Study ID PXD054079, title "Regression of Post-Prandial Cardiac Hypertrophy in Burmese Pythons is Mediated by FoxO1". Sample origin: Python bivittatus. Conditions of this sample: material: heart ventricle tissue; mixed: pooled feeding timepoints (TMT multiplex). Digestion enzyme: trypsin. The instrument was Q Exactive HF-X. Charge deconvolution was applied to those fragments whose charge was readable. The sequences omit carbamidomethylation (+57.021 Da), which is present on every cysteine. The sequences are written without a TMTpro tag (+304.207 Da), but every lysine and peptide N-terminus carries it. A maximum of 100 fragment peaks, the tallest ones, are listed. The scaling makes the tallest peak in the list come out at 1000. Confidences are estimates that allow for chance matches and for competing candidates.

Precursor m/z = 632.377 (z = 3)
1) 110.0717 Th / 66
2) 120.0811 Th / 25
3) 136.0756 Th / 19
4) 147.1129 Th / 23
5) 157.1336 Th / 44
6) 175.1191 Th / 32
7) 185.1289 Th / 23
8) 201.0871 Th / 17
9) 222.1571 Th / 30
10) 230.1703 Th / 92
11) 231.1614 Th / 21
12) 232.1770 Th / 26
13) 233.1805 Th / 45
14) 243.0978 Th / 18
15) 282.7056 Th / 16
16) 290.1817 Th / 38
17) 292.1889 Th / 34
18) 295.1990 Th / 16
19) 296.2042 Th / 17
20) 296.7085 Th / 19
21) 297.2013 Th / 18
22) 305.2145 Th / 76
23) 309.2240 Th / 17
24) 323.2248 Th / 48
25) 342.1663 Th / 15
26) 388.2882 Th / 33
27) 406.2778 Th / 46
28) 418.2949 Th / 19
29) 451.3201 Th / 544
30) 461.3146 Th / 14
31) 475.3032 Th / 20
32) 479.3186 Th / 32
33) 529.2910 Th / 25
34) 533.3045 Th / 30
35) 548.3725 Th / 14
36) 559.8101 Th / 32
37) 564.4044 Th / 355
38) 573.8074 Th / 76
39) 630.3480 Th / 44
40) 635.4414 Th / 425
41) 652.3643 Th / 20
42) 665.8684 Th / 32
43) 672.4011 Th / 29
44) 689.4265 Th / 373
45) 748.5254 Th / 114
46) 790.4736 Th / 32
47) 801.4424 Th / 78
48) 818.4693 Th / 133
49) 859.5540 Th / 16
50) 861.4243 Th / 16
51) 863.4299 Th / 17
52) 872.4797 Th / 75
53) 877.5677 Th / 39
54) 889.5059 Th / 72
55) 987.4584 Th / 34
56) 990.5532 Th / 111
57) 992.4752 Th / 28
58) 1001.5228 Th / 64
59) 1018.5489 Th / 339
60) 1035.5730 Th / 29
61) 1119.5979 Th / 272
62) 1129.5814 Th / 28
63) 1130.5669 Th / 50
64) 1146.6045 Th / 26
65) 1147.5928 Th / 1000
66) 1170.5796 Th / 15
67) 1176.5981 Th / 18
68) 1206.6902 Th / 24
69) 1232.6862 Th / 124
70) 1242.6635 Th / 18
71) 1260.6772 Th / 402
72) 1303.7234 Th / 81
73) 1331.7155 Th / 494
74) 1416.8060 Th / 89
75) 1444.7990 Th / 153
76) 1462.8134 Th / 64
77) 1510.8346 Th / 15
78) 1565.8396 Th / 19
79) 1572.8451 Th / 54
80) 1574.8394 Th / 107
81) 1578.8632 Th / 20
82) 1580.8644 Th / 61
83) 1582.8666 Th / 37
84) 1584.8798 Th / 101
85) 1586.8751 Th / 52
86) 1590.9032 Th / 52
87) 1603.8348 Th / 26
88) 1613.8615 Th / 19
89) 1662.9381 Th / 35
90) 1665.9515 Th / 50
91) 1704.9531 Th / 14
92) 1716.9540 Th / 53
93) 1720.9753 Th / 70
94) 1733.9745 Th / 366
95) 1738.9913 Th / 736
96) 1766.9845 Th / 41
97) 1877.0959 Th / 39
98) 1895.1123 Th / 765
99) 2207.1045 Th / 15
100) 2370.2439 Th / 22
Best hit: RLDEAEQ[+0.9840]IALK, probability 0.50 / RLDEAEQ[+0.9840]LALK, probability 0.50
Observed mass: 1894.109 Da
Peak annotations, taking the likeliest candidate:
ion	m/z
int. IA-CO	157.1336
int. IA	185.1289
int. EA	201.0871
b1++	231.1614
y2++	282.7056
tag ion	305.2145
y1	451.3201
b1	461.3146
y2	564.4044
y3	635.4414
b3-NH3	672.4011
b3	689.4265
y4	748.5254
a4	790.4736
b4-NH3	801.4424
b4	818.4693
b5-NH3	872.4797
y5	877.5677
b5	889.5059
a6	990.5532
b6-NH3	1001.5228
b6	1018.5489
a7	1119.5979
b7-H2O	1129.5814
b7-NH3	1130.5669
b7	1147.5928
y8	1206.6902
a8	1232.6862
b8-H2O	1242.6635
b8	1260.6772
a9	1303.7234
b9	1331.7155
a10	1416.8060
b10	1444.7990
parent	1895.1123